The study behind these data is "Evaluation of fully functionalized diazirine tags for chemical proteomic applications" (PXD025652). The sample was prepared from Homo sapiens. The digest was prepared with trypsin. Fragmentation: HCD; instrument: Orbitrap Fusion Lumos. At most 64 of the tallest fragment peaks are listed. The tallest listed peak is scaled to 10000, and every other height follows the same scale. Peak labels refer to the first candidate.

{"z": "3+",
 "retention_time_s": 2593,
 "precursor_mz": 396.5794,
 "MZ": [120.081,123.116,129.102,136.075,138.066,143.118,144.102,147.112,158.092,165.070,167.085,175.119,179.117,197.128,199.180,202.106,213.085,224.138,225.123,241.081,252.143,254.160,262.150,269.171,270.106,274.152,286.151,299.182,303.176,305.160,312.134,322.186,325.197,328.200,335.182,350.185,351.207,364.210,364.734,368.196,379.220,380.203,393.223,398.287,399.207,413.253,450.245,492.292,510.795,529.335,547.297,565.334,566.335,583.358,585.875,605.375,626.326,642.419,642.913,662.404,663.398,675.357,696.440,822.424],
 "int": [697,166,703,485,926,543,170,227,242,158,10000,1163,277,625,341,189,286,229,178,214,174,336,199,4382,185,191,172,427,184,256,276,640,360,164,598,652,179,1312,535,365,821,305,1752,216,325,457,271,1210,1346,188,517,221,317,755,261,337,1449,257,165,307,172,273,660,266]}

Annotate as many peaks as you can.
y1+ +R (175.119), y2+ +F (322.186), y3+ +A (393.223), y4+ +V (492.292), y5+ +L (605.375), y6+ +G (662.404), b4+ (413.253), b6+ +LG (583.358), b7+ +L (696.440), y1-NH3+ (158.092), y2-NH3+ (305.160), b6-NH3+ (566.335), imm(F) (120.081)

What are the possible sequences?
KGVQLGLVAFR
Chance of being right: 99%

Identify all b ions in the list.
b4, b6 and b7.

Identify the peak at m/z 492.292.
What appears at m/z 492.292 is y4+, namely the last 4 residues (VAFR), charge 1+.